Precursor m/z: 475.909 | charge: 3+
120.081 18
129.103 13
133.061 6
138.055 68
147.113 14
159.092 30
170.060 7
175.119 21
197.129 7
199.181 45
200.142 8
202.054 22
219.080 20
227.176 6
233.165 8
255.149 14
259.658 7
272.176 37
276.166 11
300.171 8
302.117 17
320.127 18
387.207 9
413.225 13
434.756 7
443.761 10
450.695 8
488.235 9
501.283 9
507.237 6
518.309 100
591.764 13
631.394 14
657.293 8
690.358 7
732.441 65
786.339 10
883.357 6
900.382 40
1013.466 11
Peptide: LIWINEEDHTR
Match probability: 99%
Mods: none
Molecular formula: C63H96N18O20
Matched intensity: 31%
Backbone bonds with an ion: 8 of 10
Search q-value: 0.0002
Protein's organism: Homo sapiens
Measured neutral mass: 1424.705 Da
Residues whose order the peaks leave open: E7-D8
Peaks accounted for: imm. W = 159.092 | y1 = 175.119 | a2 = 199.181 | b2 = 227.176 | y2 = 276.166 | y3 = 413.225 | y7++ = 450.695 | y8++ = 507.237 | y9-NH3++ = 591.764 | y5 = 657.293 | y6 = 786.339 | y7-NH3 = 883.357 | y7 = 900.382 | y8 = 1013.466

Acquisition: Sample organism: Homo sapiens. Sample details: run type: pooled QC; method: Q Exactive HF-X, label-free data-dependent acquisition, unfractionated. Cleavage enzyme: trypsin. How were the ions fragmented? By HCD.